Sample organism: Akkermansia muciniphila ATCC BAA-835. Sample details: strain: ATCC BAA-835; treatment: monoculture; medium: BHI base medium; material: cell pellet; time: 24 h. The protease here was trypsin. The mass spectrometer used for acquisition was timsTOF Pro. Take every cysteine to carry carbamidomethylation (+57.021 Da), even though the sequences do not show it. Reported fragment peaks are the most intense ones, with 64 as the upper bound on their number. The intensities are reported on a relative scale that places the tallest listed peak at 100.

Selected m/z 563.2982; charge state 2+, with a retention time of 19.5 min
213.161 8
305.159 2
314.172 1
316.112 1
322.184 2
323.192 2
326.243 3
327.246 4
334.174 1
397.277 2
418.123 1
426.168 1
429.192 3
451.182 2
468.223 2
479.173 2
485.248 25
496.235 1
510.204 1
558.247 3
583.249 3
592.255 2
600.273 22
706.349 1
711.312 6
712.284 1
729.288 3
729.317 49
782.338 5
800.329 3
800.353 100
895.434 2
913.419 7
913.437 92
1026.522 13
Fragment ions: 213.161 b2+, 305.159 y2-NH3+, 314.172 int. LAE, 316.112 int. AED, 322.184 y2+, 326.243 b3+, 397.277 b4+, 468.223 y3-NH3+, 479.173 int. AEDY, 485.248 y3+, 583.249 y4-NH3+, 600.273 y4+, 711.312 y5-H2O+, 712.284 y5-NH3+, 729.317 y5+, 782.338 y6-H2O+, 800.353 y6+, 895.434 y7-H2O+, 913.437 y7+, 1026.522 y8+
What it could be:
1) VLLAEDYFR (secure, 99%)
Precursor mass error: -4.2 ppm
Explained intensity: 90%
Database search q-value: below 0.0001
Protein's organism: Akkermansia muciniphila
Neutral mass: 1124.582 Da